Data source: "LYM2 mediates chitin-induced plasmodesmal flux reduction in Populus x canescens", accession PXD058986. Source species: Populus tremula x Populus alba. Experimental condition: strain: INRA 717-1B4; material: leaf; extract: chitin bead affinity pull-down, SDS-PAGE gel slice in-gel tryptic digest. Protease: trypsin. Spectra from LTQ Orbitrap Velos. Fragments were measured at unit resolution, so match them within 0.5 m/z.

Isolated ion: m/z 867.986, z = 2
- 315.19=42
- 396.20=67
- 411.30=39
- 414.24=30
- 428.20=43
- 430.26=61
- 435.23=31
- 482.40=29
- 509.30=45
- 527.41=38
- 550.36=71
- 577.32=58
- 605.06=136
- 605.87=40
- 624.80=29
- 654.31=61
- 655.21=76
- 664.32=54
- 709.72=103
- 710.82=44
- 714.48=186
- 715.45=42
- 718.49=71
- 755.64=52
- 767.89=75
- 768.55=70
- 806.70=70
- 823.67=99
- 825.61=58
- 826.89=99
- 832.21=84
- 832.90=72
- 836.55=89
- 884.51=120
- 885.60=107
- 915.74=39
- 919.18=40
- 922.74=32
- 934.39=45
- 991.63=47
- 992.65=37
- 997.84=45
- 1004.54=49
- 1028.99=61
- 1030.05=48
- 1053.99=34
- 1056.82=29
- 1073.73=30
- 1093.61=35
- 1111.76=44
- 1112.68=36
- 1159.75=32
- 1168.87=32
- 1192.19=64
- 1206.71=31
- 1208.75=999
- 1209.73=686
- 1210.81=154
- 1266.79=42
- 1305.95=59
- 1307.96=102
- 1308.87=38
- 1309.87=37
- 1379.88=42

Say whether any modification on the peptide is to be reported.
Modifications to report: none.

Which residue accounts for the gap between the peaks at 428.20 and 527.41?
gap=99.21; residue=valine (V); residue mass=99.07

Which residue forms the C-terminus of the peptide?
It is arginine (R).

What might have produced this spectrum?
ISVQVPNLGIHFSPAR, 0.99

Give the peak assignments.
411.30 [b4-NH3], 428.20 [b4], 430.26 [y4], 509.30 [b5-H2O], 527.41 [b5], 577.32 [y5], 605.06 [y11++], 709.72 [y13-H2O++], 714.48 [y6], 715.45 [y6 isotope], 718.49 [y13++], 823.67 [a8], 884.51 [y8], 1093.61 [y10-H2O], 1111.76 [y10], 1112.68 [y10 isotope], 1208.75 [y11], 1209.73 [y11 isotope], 1305.95 [b12], 1307.96 [y12], 1308.87 [y12 isotope]

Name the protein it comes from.
Uncharacterized protein (POPTR_008G100600v4, A0ACC0SKU4, Populus trichocarpa), residues 780 to 795 (not unique: other genes encoding it, 3).